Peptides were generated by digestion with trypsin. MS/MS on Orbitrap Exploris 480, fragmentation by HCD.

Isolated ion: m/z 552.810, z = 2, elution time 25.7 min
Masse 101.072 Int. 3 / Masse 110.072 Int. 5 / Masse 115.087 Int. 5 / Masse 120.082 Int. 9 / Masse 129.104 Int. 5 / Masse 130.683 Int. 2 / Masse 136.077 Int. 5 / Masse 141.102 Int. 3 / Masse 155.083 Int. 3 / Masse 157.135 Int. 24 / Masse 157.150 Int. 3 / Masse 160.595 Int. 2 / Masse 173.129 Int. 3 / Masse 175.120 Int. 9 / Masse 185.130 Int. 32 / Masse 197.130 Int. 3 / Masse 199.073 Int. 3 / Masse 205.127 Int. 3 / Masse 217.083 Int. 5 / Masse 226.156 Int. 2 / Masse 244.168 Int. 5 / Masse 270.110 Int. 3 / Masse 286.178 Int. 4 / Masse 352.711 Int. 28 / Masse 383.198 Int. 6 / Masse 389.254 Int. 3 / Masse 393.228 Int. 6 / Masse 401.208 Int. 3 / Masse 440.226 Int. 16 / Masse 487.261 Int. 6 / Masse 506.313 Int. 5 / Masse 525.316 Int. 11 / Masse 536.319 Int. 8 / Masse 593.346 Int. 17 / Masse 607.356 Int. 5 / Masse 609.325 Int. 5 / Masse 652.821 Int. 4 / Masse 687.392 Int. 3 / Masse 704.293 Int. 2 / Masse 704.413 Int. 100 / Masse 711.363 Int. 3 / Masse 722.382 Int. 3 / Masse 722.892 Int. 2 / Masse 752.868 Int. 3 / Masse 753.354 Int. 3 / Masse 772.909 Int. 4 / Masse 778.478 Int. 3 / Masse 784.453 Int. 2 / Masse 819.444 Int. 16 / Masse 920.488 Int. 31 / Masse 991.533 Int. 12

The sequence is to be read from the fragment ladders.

A precursor at m/z 552.810 with charge 2+ means a neutral mass of 1103.605 Da.

y ions in order from the C-terminus, measured from water plus a proton (19.018):
y1 175.120: +156.102 = R
y3 389.254: +214.134 = perhaps L/I + T (order unknown)
y4 536.319: +147.065 = F
y5 607.356: +71.037 = A
y6 704.413: +97.057 = P
y7 819.444: +115.031 = D
y8 920.488: +101.044 = T
y9 991.533: +71.045 = A
Step from the final y ion to the whole peptide (MH+): 113.08 = L/I

b series, read from the N-terminus, beginning at a proton (1.007):
b2 185.130: +184.123 = perhaps A + L/I (order unknown)
b3 286.178: +101.048 = T
b4 401.208: +115.030 = D

Sequence with mass gaps: LATDPAF(214.134 Da)R. Any L could be I.

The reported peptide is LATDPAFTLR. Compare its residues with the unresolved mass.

214.134: TL, 214.132 by calculation
Calculated mass 1103.598 Da; observed 1103.605 Da.

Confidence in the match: very high
Peaks accounted for: [(175.120, "y1"), (389.254, "y3"), (536.319, "y4"), (607.356, "y5"), (704.413, "y6"), (352.711, "y6^2"), (819.444, "y7"), (920.488, "y8"), (991.533, "y9"), (185.130, "b2"), (286.178, "b3"), (401.208, "b4"), (687.392, "y6-NH3"), (487.261, "y9-H2O^2"), (383.198, "b4-H2O"), (157.135, "a2"), (199.073, "internal TD-H2O"), (217.083, "internal TD"), (120.082, "immonium F")]